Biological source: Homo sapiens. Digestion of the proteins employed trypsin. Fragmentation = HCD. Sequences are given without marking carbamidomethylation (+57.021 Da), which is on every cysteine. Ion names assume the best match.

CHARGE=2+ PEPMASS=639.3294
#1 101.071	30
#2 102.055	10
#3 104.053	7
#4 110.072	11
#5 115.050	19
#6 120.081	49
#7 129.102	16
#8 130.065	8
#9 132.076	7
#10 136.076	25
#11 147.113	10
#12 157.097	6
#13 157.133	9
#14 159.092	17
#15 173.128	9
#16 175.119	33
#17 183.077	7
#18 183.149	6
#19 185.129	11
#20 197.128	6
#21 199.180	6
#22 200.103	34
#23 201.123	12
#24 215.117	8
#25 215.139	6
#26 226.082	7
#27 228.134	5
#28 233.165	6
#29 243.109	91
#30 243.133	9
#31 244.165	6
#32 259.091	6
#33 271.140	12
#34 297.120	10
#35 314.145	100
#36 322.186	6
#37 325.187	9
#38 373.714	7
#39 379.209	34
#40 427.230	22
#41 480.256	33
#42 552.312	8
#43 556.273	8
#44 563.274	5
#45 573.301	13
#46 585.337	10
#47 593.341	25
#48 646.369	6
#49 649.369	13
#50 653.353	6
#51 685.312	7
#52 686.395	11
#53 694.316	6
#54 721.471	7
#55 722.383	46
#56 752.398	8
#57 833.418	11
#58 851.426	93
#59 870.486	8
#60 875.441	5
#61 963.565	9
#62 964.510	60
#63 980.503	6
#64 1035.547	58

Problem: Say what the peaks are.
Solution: 101.071: Q immonium | 102.055: E immonium | 115.050: b1+ | 120.081: F immonium | 157.133: internal AL-CO | 175.119: y1+ | 185.129: internal AL | 197.128: internal LT-H2O | 200.103: internal QA | 215.117: a2+ | 215.139: internal LT | 226.082: b2-NH3+ | 243.109: b2+ | 243.133: internal LE | 259.091: internal EE | 297.120: b3-NH3+ | 314.145: b3+ | 322.186: y2+ | 379.209: y3+ | 427.230: b4+ | 480.256: y4+ | 556.273: b5+ | 573.301: y10-H2O++ | 593.341: y5+ | 685.312: b6+ | 722.383: y6+ | 833.418: y7-H2O+ | 851.426: y7+ | 964.510: y8+ | 1035.547: y9+

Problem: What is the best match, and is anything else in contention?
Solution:
1. (+43.01)-AQALEELTGFR - 0.99